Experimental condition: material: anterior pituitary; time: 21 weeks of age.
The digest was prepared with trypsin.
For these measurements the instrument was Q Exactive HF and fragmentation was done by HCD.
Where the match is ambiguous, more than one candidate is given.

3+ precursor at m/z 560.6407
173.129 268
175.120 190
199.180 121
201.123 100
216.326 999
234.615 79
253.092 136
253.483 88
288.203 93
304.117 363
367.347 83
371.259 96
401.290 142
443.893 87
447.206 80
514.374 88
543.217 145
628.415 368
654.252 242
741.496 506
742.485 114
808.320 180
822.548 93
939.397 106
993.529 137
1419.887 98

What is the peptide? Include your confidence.
1. HDTDGQATLLNLLLR - very high

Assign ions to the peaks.
175.120: y1 | 253.092: b2 | 288.203: y2 | 371.259: y6++ | 401.290: y3 | 514.374: y4 | 628.415: y5 | 654.252: b6 | 741.496: y6 | 808.320: b8-H2O

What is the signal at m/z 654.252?
The ion b6 accounts for m/z 654.252: the first 6 residues (HDTDGQ), charge 1+.

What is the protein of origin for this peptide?
26S proteasome non-ATPase regulatory subunit 3 (PSMD3, Q2KJ46), residues 242 to 256; the same sequence is also encoded elsewhere (other genes: 1).

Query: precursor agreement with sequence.
From the calculated m/z, 560.6407, an error of 0.0 ppm follows.